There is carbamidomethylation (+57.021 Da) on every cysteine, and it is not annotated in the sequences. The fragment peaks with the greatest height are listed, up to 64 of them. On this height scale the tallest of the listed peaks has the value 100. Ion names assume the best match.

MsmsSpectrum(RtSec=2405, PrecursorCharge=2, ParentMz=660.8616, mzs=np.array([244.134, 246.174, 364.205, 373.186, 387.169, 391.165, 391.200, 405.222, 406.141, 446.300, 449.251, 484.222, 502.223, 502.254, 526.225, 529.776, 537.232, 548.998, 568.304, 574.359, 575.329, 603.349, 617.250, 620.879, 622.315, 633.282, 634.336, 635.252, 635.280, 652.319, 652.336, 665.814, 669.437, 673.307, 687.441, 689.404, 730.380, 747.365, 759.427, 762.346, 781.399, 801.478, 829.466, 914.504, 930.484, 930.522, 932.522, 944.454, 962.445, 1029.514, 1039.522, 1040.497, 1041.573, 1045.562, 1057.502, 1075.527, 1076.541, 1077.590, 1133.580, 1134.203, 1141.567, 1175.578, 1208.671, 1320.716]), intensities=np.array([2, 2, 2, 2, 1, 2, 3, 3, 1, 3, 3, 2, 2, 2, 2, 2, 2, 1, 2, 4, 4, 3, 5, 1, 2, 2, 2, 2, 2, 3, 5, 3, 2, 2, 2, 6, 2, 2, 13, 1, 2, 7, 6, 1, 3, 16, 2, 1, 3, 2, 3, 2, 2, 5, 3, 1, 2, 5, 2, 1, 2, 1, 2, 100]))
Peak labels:
446.300 y4
574.359 y6
687.441 y7
801.478 y8
930.522 y9
1077.590 y10
603.349 y11^2
244.134 b2
391.200 b3
747.365 b6
962.445 b9
1075.527 b10
669.437 y7-18
373.186 b3-18
502.223 b4-18
617.250 b5-17
944.454 b9-18
652.336 p-17^2
1320.716 p
Assignment: DKFENIGASLVK 99%
Mods: none | Theoretical neutral mass: 1319.7085 Da | Precursor mass error: +0.1 ppm | Bond coverage: 9 of 11 | Species: Chlamydomonas reinhardtii | Residues whose order the peaks leave open: G7-A8, V11-K12
Likely interfering peptide: STSGGTAALGCLVK, 2+, precursor 661.34. Ions: b8 633.282, y6 689.404, y9 932.522, b13 1175.578

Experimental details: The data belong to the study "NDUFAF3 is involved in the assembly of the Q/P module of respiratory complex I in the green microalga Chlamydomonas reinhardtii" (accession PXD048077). Taxonomy: Chlamydomonas reinhardtii. Experimental condition: material: purified mitochondria; extract: immunoprecipitation eluate. Proteins were digested with trypsin. What were the spectra measured on? Q Exactive.